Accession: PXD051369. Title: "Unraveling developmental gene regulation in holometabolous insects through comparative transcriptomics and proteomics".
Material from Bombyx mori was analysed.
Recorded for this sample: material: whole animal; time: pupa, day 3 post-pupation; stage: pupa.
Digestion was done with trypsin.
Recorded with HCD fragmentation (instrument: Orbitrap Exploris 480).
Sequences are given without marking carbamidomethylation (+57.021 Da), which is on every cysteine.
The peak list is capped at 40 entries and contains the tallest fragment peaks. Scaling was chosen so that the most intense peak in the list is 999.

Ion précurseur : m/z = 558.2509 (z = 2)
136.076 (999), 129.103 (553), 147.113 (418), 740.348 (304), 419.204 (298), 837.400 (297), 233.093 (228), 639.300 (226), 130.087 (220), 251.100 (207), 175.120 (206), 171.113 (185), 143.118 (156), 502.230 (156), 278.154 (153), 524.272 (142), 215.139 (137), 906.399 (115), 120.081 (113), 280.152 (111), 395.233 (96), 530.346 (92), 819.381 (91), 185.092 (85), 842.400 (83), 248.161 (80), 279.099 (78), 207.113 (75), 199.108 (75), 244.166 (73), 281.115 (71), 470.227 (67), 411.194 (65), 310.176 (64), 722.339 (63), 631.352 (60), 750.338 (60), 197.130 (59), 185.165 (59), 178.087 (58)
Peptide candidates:
* YDPTN[Deamidated]EFTK (confidence 99%)
Chemical formula: C50H70N10O19
Calculated monoisotopic mass: 1114.4819 Da
Explained intensity: 62%
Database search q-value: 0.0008
From protein: Chemosensory protein 5 (692615, Q3LBA3)
Taxon: Bombyx mori
Observed mass: 1114.487 Da
Residues whose order the peaks leave open: Y1-D2
Fragment ions: [(120.081, "Imm-F"), (129.103, "y1-H2O"), (130.087, "y1-NH3"), (136.076, "Imm-Y"), (147.113, "y1"), (171.113, "int(PT-CO)"), (199.108, "int(PT)"), (248.161, "y2"), (279.099, "b2"), (395.233, "y3"), (419.204, "y7++"), (524.272, "y4"), (639.300, "y5"), (722.339, "y6-H2O"), (740.348, "y6"), (837.400, "y7")]